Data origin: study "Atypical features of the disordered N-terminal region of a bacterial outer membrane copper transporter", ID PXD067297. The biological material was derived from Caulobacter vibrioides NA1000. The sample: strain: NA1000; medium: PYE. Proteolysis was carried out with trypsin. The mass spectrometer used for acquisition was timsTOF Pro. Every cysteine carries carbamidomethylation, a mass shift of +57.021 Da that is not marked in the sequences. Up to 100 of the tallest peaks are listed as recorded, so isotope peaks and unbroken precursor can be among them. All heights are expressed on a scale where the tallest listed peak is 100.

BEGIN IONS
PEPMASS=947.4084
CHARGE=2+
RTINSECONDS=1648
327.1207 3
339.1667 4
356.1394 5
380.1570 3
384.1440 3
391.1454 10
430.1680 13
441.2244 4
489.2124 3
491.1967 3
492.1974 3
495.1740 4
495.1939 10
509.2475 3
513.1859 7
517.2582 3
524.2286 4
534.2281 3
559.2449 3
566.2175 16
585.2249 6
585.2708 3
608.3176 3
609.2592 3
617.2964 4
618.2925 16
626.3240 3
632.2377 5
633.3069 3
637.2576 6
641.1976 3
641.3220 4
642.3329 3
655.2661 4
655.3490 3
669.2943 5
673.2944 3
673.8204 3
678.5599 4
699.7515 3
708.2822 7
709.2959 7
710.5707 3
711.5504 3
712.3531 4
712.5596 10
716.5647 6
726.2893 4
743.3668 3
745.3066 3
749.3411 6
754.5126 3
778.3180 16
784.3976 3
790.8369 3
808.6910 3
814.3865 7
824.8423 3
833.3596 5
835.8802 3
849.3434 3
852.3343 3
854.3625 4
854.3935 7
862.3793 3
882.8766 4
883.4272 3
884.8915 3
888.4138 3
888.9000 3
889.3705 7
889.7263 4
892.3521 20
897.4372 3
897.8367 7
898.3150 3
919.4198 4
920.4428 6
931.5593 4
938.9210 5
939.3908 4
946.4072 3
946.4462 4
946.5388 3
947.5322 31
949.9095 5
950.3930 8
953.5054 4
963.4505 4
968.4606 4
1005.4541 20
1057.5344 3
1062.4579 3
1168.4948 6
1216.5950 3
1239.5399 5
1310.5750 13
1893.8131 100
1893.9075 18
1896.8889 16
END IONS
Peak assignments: y5 618.2925 | y6 +C 778.3180 | y7 +N 892.3521 | y8 +I 1005.4541 | y9 +Y 1168.4948 | y10 +A 1239.5399 | y11 +A 1310.5750 | y16++ 854.3625 | y17++ +G 882.8766 | b6 513.1859 | b8 +AA 655.2661 | b9 +A 726.2893 | b10 +Y 889.3705 | b5-H2O 380.1570 | b6-H2O 495.1740 | b7-H2O 566.2175 | b8-H2O 637.2576 | b9-H2O 708.2822
Interpretation: EGPGGDAAAYINCPMNKE
Probability: 99%
Mods: only the fixed ones
Mass error: -0.6 ppm
Protein match: Methylenetetrahydrofolate--tRNA-(uracil-5-)-methyltransferase TrmFO (trmFO, Q9A566)
Location: 203-220
Species: Caulobacter vibrioides
Measured neutral mass: 1892.802 Da
Peptide ends: one end was not made by the enzyme